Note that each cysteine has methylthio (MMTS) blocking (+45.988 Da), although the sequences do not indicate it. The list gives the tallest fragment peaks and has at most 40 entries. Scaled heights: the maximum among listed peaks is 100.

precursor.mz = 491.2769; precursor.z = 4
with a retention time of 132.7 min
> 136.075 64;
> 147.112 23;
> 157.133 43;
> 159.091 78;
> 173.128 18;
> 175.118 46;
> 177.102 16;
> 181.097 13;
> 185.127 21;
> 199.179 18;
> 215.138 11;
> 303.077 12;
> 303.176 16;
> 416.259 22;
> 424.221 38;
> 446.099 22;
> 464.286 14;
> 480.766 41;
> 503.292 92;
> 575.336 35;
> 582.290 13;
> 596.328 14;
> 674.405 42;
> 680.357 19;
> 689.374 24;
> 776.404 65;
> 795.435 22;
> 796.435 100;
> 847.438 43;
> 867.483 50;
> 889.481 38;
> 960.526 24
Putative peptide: KHGVEPAQLIISWSIQR
Estimated confidence: very strong, 99%
Modified residues: none | Calculated mass: 1961.0847 Da | Error: -3.1 ppm | Intensity explained: 48% | Bonds covered: 9 of 16
Labelled peaks:
* 159.091 = imm(W)
* 175.118 = y1+
* 303.176 = y2+
* 416.259 = y3+
* 424.221 = b8++
* 480.766 = b9++
* 503.292 = y4+
* 689.374 = y5+
* 776.404 = y6+
* 847.438 = b8+
* 889.481 = y7+
* 960.526 = b9+

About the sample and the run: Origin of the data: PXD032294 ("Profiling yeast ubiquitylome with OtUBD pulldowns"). The sample comes from Saccharomyces cerevisiae. Cleaved with trypsin. Instrument | Q Exactive.